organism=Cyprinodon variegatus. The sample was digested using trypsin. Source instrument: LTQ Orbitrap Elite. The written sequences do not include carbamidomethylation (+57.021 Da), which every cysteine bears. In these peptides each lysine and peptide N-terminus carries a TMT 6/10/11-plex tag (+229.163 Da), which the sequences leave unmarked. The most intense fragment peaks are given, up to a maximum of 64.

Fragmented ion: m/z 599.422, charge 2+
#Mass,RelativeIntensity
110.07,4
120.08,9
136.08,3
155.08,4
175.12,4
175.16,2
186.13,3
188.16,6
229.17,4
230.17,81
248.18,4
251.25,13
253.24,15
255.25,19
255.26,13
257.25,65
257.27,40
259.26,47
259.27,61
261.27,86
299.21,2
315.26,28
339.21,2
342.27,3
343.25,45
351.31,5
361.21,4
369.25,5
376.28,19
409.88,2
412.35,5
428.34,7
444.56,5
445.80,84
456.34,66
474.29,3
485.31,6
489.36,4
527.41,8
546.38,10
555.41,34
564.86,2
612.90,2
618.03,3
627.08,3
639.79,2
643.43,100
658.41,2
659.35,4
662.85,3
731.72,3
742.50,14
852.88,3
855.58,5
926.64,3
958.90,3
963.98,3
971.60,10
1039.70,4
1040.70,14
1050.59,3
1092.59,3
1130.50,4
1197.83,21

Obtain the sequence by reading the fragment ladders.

The precursor sits at m/z 599.422 with charge 2+, so the neutral mass is 1196.829 Da.

From a start of water plus a proton (19.018), the y ions read from the C-terminal end:
y1 376.28: +357.26 = K(+229.16)
y2 489.36: +113.08 = L/I
y3 546.38: +57.02 = G
y4 643.43: +97.05 = P
y5 742.50: +99.07 = V
y6 855.58: +113.08 = L/I
How far from the last y ion to MH+? 342.26 = L/I with the terminal +229.16

The b-ion series, read from the N-terminus, with a start of 1.007 (one proton):
b1 343.25: +342.24 = L/I with the terminal +229.16
b2 456.34: +113.09 = L/I
b3 555.41: +99.07 = V

The match is ILVPGLK (calculated mass 1196.826 Da). The mass differences alone cannot distinguish L from I.

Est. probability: 0.99
Peak labels: 643.43: y4; 230.17: cleaved tag; 456.34: b2; 343.25: b1; 555.41: b3; 315.26: a1; 1197.83: precursor; 376.28: y1; 742.50: y5; 546.38: y3; 527.41: a3; 428.34: a2; 855.58: y6; 489.36: y2